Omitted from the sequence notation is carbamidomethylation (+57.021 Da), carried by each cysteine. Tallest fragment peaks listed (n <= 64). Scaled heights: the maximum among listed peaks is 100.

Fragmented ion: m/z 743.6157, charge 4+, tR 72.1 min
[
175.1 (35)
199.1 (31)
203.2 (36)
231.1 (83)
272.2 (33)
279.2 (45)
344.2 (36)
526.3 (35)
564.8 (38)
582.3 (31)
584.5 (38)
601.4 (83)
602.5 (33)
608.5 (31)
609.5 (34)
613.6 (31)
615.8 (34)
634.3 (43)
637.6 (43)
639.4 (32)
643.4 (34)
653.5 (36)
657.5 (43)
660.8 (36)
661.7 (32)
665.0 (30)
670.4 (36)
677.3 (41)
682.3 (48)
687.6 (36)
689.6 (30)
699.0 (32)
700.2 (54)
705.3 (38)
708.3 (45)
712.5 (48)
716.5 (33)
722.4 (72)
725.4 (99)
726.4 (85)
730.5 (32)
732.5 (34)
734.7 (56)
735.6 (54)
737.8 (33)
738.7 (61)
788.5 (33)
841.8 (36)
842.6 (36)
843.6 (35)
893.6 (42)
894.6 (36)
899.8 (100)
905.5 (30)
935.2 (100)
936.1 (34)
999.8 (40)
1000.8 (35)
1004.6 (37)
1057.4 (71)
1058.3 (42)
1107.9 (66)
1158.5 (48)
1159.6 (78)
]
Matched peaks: y1 +R 175.1, y10 1159.6, y15^2 841.8, y16^2 +D 899.8, y17^2 +A 935.2, y18^2 +E 999.8, y19^2 +D 1057.4, y20^2 +T 1107.9, y21^2 +T 1158.5, b2 +TE 231.1, b3 +I 344.2, a2 203.2
ID: TEIAELTTDEADSGELHSLGEEELVKR
Confidence: good, 90%
Theoretical neutral mass: 2970.4306 Da; Mass error: +1.1 ppm; Intensity explained: 25%; Cleavages seen: 11 of 26; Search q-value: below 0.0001; Protein: Uncharacterized protein (TGME49_223750, S8EU13); Protein positions: 583-609; Order taken from the database: T1-E2, A4-L6, S13-H17, S18-K26

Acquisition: Species: Toxoplasma gondii. Protease for the digest: trypsin. MS used: Orbitrap Eclipse. Fragment m/z values are accurate only to about 0.5.